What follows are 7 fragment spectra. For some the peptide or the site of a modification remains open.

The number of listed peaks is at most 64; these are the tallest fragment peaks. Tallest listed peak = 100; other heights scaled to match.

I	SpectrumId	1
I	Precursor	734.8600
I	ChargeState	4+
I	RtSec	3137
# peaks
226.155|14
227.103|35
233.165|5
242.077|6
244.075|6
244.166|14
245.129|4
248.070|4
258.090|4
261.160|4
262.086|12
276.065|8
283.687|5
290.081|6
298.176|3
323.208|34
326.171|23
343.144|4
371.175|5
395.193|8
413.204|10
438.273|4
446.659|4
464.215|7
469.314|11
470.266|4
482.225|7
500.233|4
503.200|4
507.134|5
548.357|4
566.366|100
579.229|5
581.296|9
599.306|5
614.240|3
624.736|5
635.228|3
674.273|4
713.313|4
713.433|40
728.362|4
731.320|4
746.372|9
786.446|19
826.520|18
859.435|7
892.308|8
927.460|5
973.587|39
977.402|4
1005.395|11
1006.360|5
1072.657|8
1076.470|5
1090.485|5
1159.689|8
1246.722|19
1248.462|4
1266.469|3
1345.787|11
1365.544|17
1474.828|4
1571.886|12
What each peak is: 244.166 [y2], 469.314 [y4], 566.366 [y5], 283.687 [y5^2], 713.433 [y6], 826.520 [y7], 973.587 [y8], 1072.657 [y9], 1159.689 [y10], 1246.722 [y11], 1345.787 [y12], 1474.828 [y13], 1571.886 [y14], 786.446 [y14^2], 276.065 [b2], 892.308 [b7], 446.659 [b7^2], 1005.395 [b8], 503.200 [b8^2], 1266.469 [b10], 1365.544 [b11], 226.155 [y2-18], 1248.462 [b10-18], 624.736 [b10-18^2], 674.273 [b11-18^2], 248.070 [a2], 977.402 [a8], 227.103 [internal-PE], 233.165 [internal-FI-28], 244.075 [internal-C[Carbamidomethyl]T-18], 245.129 [internal-FP], 261.160 [internal-FI], 262.086 [internal-C[Carbamidomethyl]T], 298.176 [internal-TVP], 323.208 [internal-PPK], 326.171 [internal-VPE], 413.204 [internal-PEVS], 500.233 [internal-PEVSS], 599.306 [internal-PEVSSV]
Rank 1: DC[Carbamidomethyl]GC[Carbamidomethyl]KPC[Propionamide]IC[Carbamidomethyl]TVPEVSSVFIFPPKPK
Conf.: 0.70

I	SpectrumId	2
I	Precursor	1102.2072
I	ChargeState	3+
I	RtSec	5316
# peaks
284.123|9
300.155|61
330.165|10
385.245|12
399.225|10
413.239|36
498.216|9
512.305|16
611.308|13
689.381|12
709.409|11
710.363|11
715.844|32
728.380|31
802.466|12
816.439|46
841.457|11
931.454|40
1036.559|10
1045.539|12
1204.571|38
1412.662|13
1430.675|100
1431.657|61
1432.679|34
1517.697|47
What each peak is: 816.439 [y7], 931.454 [y8], 1204.571 [y10], 1430.675 [y12], 715.844 [y12^2], 1517.697 [y13], 300.155 [b3], 413.239 [b4], 512.305 [b5], 728.380 [b7], 841.457 [b8], 1412.662 [y12-18], 710.363 [b7-18], 385.245 [a4], 330.165 [internal-SEL]
Rank 1: ADIIVSELLGSFADNELSPEC[Carbamidomethyl]LDGAQH[Oxidation]FLK
Conf.: 0.35

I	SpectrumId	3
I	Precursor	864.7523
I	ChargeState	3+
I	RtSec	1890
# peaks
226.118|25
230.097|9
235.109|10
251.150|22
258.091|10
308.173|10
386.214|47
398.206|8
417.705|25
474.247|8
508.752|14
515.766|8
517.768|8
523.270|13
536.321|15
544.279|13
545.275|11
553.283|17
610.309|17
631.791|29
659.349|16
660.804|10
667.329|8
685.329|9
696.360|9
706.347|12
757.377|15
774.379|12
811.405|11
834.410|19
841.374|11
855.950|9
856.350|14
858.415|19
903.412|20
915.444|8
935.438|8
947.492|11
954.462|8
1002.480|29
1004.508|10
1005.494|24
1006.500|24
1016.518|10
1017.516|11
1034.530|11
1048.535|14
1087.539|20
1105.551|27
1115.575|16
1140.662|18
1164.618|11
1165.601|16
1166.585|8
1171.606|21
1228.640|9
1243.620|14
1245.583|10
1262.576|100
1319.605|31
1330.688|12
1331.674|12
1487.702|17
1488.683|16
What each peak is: 386.214 [y3], 523.270 [y4], 610.309 [y5], 757.377 [y6], 858.415 [y7], 1005.494 [y8], 1262.576 [y10], 631.791 [y10^2], 1487.702 [y12], 308.173 [b2], 706.347 [b5], 834.410 [b6], 417.705 [b6^2], 947.492 [b7], 474.247 [b7^2], 1034.530 [b8], 517.768 [b8^2], 1105.551 [b9], 553.283 [b9^2], 1330.688 [b11], 935.438 [y16-17^2], 1016.518 [b8-18], 508.752 [b8-18^2], 1087.539 [b9-18], 544.279 [b9-18^2], 226.118 [internal-PQ], 230.097 [internal-PC[Carbamidomethyl]-28], 235.109 [internal-FS], 258.091 [internal-PC[Carbamidomethyl]], 1006.500 [y8 M+1], 1017.516 [b8-18 M+1]
Rank 1: [Carbamidomethyl]-LHNFHQLSAPQPC[Carbamidomethyl]FTFSHPNR
Conf.: 0.60
Next best: LH[Carbamidomethyl]NFHQLSAPQPC[Carbamidomethyl]FTFSHPNR (prob. 0.10); LHNFH[Carbamidomethyl]QLSAPQPC[Carbamidomethyl]FTFSHPNR (prob. 0.05)

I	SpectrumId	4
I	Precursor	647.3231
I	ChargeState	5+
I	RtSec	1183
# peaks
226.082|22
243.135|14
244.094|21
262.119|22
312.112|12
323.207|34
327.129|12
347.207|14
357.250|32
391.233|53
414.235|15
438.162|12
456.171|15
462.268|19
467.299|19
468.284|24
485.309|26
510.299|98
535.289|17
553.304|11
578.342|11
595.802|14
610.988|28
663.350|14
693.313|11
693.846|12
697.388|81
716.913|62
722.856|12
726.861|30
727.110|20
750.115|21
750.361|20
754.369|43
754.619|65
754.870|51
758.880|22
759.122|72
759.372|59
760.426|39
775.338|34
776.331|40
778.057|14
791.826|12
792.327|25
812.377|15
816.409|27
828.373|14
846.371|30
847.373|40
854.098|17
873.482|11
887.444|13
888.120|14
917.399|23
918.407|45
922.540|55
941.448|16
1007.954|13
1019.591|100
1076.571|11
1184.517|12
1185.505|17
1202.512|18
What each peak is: 357.250 [y3], 485.309 [y4], 697.388 [y6], 922.540 [y8], 1019.591 [y9], 510.299 [y9^2], 716.913 [y13^2], 760.426 [y14^2], 778.057 [y20^3], 887.444 [y23^3], 467.299 [y4-18], 468.284 [y4-17], 323.207 [internal-KPP], 414.235 [internal-PTSK], 535.289 [internal-PPKPD], 663.350 [internal-PPKPDQ]
Rank 1: SLENETLNKEED[Methyl]C[Carbamidomethyl]HSPTSKPPKPDQPLK
Conf.: 0.10
Next best: SLE[Methyl]NETLNKEEDC[Carbamidomethyl]HSPTSKPPKPDQPLK (prob. 0.05); SLENETLNKE[Methyl]EDC[Carbamidomethyl]HSPTSKPPKPDQPLK (prob. 0.05); SLENE[Methyl]TLNKEEDC[Carbamidomethyl]HSPTSKPPKPDQPLK (prob. 0.05)

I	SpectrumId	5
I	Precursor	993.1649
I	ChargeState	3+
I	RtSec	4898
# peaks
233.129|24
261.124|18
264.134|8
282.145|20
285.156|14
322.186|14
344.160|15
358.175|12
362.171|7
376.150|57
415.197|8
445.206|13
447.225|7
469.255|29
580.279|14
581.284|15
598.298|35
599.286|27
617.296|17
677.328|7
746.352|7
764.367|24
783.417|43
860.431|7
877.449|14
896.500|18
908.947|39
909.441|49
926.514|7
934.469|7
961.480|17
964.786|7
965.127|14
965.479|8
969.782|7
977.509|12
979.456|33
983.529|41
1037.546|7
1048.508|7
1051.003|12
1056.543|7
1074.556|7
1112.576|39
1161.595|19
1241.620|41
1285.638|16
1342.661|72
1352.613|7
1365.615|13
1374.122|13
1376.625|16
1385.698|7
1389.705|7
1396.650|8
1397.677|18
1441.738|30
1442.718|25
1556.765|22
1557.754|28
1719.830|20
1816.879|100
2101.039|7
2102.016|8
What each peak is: 322.186 [y2], 469.255 [y3], 598.298 [y4], 783.417 [y5], 896.500 [y6], 983.529 [y7], 1112.576 [y8], 1241.620 [y9], 1342.661 [y10], 1441.738 [y11], 1556.765 [y12], 1719.830 [y13], 860.431 [y13^2], 1816.879 [y14], 908.947 [y14^2], 965.479 [y15^2], 2101.039 [y17], 1051.003 [y17^2], 282.145 [b3], 445.206 [b4], 617.296 [b6], 764.367 [b7], 877.449 [b8], 934.469 [b9], 1048.508 [b10], 1161.595 [b11], 580.279 [y4-18], 264.134 [b3-18], 599.286 [b6-18], 746.352 [b7-18], 233.129 [internal-PY-28], 261.124 [internal-PY], 285.156 [internal-LGN], 344.160 [internal-PYT-18], 358.175 [internal-PPY], 362.171 [internal-PYT], 376.150 [internal-PYD], 677.328 [internal-PPYTAF], 909.441 [y14^2 M+1]
Rank 1: SPPYTAFLGNLPYDVTEESIK[Carbamidomethyl]EFFR
Conf.: 0.90
Chemical formula: C139H201N31O42 | Calculated mass: 2976.4545 Da | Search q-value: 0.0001

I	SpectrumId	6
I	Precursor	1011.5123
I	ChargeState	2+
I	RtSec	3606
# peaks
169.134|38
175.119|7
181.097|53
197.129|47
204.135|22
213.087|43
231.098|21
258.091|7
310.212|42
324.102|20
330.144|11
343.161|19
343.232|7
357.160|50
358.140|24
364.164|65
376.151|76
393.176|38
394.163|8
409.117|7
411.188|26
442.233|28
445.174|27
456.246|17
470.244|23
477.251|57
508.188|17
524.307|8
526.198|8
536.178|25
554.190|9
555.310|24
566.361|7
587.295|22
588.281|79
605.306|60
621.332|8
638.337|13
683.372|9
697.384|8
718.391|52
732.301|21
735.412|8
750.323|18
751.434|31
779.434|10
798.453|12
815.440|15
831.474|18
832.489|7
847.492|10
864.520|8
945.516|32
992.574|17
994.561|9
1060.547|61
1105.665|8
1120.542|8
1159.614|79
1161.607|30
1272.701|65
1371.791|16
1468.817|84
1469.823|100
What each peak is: no ion series assigned
Rank 1: unknown

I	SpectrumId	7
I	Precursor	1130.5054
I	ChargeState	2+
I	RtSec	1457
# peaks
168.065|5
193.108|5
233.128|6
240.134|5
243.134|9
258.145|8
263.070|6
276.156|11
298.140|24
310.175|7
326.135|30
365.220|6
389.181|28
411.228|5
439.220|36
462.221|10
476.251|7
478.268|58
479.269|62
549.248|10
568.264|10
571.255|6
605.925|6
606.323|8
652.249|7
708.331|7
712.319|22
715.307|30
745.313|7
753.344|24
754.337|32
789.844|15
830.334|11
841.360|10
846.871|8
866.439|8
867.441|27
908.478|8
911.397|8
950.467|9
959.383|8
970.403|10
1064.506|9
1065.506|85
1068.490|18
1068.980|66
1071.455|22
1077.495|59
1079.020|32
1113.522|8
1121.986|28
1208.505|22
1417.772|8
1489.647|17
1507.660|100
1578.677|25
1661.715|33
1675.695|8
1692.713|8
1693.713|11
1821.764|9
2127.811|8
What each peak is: 276.156 [y2], 462.221 [y4], 549.248 [y5], 712.319 [y6], 841.360 [y7], 970.403 [y8], 1071.455 [y9], 1208.505 [y10], 1507.660 [y13], 754.337 [y13^2], 1578.677 [y14], 789.844 [y14^2], 1692.713 [y15], 846.871 [y15^2], 1821.764 [y16], 911.397 [y16^2], 326.135 [b3], 439.220 [b4], 568.264 [b5], 753.344 [b7], 258.145 [y2-18], 1489.647 [y13-18], 1675.695 [y15-17], 1693.713 [b15-18], 298.140 [a3], 411.228 [a4], 1121.986 [precursor-17^2], 243.134 [internal-IE]
Rank 1: D[Dehydrated]DIIENAPTTHTEEYSGEEK
Conf.: 0.45
Next best: DD[Dehydrated]IIENAPTTHTEEYSGEEK (prob. 0.45)

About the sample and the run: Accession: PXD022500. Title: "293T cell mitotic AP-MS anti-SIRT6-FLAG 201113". The analysed material came from Homo sapiens. Conditions of this sample: strain: HEK293T; material: cells; treatment: paclitaxel (mitotic arrest); time: mitosis; medium: DMEM with 10% fetal bovine serum; extract: anti-FLAG immunoprecipitation, in-gel digest. Proteins were cut into peptides with trypsin. How were the spectra acquired? On Q Exactive HF, using HCD.